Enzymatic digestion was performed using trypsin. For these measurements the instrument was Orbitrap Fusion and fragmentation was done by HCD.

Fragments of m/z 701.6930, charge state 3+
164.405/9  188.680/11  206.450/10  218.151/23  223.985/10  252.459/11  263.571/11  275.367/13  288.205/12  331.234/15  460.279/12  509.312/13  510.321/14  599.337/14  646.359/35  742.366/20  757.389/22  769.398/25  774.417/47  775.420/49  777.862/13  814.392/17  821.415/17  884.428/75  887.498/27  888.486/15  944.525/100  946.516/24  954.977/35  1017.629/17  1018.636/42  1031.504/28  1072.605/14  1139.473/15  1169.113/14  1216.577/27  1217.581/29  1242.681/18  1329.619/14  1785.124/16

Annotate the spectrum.
218.15 = y2, 331.23 = y3, 460.28 = y4, 646.36 = y5, 757.39 = y6-NH3, 769.40 = b8, 774.42 = y6, 884.43 = b9, 887.50 = y7, 944.53 = y8, 1031.50 = b10, 1216.58 = b12, 1217.58 = b12 isotope

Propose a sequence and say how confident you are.
AAFGHTIADFQGIQWEIAK [high, 99%]

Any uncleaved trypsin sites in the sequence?
None.

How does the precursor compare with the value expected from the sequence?
Compared with the calculated m/z (701.6935), the error amounts to -0.6 ppm.

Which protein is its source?
Acyl-CoA dehydrogenase (mmgC3, A0A0D8FUZ2), residues 272 to 290.